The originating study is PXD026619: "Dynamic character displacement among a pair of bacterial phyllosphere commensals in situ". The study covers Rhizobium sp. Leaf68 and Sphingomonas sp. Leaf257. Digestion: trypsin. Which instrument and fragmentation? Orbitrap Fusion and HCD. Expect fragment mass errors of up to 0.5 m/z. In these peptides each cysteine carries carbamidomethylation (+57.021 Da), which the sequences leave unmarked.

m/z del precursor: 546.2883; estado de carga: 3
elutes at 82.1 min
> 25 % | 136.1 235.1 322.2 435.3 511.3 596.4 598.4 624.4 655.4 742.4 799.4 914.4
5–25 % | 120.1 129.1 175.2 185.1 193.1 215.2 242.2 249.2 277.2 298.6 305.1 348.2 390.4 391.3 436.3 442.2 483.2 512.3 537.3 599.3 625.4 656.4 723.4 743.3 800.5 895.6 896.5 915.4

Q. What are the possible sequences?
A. PHLYLVDGSGYIFR [99%]

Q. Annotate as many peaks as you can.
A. 175.2 y1, 322.2 y2, 435.3 y3, 598.4 y4, 655.4 y5, 742.4 y6, 799.4 y7, 914.4 y8, 235.1 b2, 348.2 b3, 511.3 b4, 624.4 b5, 723.4 b6, 895.6 b8, 305.1 y2-NH3, 391.3 y7-H2O^2, 896.5 y8-H2O, 596.4 a5, 120.1 F immonium, 136.1 Y immonium, 436.3 y3 M+1, 512.3 b4 M+1, 599.3 y4 M+1, 625.4 b5 M+1, 656.4 y5 M+1, 743.3 y6 M+1, 800.5 y7 M+1, 915.4 y8 M+1

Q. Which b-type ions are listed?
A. b2, b3, b4, b5, b6 and b8.